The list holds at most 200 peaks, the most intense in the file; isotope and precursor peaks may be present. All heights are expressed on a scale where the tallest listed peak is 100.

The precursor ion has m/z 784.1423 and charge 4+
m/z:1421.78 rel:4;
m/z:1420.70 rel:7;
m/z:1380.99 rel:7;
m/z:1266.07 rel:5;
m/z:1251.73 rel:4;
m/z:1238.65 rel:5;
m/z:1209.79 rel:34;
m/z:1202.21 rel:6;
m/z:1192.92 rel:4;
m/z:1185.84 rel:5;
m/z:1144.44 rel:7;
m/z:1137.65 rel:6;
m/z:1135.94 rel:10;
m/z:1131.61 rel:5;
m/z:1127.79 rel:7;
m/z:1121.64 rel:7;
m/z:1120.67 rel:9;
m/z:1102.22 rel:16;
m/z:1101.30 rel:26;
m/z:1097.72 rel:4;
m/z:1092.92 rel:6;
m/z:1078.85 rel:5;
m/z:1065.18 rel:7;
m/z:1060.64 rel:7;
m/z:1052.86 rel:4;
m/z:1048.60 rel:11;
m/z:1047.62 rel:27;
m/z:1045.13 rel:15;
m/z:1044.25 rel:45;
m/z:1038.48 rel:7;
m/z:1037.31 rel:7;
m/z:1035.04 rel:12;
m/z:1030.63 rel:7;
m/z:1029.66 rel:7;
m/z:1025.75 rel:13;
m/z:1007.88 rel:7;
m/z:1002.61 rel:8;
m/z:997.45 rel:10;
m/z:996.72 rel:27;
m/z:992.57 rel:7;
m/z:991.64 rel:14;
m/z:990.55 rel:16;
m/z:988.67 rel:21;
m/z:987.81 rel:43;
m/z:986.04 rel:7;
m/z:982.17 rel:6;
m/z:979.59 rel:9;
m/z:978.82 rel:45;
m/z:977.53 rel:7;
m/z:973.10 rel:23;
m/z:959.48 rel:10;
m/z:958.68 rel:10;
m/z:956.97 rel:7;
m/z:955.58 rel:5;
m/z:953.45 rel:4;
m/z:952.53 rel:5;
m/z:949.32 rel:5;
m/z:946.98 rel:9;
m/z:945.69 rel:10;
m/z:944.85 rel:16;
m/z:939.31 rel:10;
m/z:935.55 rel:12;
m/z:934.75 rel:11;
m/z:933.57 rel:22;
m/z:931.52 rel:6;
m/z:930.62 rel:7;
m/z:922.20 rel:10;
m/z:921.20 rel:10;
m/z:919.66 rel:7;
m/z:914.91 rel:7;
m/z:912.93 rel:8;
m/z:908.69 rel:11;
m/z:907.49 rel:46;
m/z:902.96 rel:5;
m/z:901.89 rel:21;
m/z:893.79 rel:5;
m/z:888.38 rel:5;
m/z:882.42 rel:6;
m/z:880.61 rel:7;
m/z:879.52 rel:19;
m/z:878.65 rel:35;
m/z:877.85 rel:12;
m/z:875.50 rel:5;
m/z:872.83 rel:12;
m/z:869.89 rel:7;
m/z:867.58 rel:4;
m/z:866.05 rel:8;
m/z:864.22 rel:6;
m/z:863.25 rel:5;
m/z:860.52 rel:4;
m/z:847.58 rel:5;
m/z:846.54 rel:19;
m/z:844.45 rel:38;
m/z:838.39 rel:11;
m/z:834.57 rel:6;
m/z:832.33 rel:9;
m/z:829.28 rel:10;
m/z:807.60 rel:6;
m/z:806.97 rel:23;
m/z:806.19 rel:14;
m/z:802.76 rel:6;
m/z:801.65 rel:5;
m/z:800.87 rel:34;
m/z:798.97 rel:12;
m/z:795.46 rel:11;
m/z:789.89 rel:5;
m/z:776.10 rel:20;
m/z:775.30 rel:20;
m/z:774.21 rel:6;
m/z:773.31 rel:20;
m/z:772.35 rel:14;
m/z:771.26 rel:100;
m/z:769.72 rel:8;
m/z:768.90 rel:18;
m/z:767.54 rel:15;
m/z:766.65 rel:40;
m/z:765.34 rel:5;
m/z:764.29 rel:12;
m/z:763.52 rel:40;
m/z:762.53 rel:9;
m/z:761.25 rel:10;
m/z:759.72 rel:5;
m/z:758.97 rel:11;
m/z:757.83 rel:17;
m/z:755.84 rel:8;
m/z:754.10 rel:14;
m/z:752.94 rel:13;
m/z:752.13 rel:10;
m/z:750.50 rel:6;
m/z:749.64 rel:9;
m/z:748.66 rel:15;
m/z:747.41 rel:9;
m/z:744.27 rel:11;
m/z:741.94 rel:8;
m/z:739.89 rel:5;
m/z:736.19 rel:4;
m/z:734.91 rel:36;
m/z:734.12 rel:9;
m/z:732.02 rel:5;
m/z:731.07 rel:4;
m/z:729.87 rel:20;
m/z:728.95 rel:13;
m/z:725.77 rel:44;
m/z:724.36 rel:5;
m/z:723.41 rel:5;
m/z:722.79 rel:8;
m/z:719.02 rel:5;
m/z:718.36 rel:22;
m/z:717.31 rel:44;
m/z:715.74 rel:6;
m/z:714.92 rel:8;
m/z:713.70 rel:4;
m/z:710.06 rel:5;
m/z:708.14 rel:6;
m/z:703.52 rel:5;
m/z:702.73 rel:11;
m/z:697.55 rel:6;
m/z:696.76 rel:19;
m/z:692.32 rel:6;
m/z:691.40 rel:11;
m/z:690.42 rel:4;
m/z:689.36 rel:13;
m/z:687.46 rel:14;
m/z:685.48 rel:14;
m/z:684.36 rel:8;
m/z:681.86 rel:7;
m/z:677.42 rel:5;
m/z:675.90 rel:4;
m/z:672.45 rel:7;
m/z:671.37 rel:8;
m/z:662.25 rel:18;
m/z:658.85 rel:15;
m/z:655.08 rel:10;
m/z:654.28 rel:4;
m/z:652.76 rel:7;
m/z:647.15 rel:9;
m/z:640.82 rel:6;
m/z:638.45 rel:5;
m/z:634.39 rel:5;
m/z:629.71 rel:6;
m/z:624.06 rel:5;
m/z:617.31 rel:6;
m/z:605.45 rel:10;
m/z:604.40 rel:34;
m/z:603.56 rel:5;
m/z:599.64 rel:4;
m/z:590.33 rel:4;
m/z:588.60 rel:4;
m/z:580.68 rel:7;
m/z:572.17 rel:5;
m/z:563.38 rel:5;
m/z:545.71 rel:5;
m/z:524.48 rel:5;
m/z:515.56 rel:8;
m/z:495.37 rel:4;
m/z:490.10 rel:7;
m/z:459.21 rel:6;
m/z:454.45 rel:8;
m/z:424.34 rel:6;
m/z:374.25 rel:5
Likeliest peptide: LSTLNANKENM[+15.9949]NIRDENINSEITELNK (98%)
Modified residues: oxidation on M11; Elemental formula: C128H217N39O50S; Theoretical neutral mass: 3132.5357 Da; Error: +1.4 ppm; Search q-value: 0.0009; Source protein: Chromosome partition protein Smc (smc, A0AB74R098); Position in protein: 402-428; Organism: Clostridioides difficile; Neutral mass: 3132.540 Da; Order not fixed by the main ion series: L1-L4, N5-N17, T23-E24, L25-K27
Matched peaks: 374.25 y3; 604.40 y5; 605.45 y5 isotope; 717.31 y6; 718.36 y6 isotope; 763.52 b20^3+; 844.45 b22^3+; 846.54 y7; 847.58 y7 isotope; 907.49 y23^3+; 933.57 y8; 934.75 y8 isotope; 978.82 y25^3+ or b17-H2O^2+; 987.81 b17^2+; 1044.25 b18^2+; 1047.62 y9; 1048.60 y9 isotope; 1101.30 b19^2+

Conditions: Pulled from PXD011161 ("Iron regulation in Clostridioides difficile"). The sample originates from Clostridioides difficile 050-P50-2011. Conditions of this sample: material: cells (cytoplasmic proteome); genotype: wild type; treatment: low iron; dose: 0.2 µM iron; time: exponential growth phase; medium: Clostridium difficile minimal medium (CDMM). Peptides were generated by digestion with trypsin. The instrument in this experiment was LTQ Orbitrap Elite; ions were fragmented by CID. The fragment scans are low resolution (about ±0.5 m/z).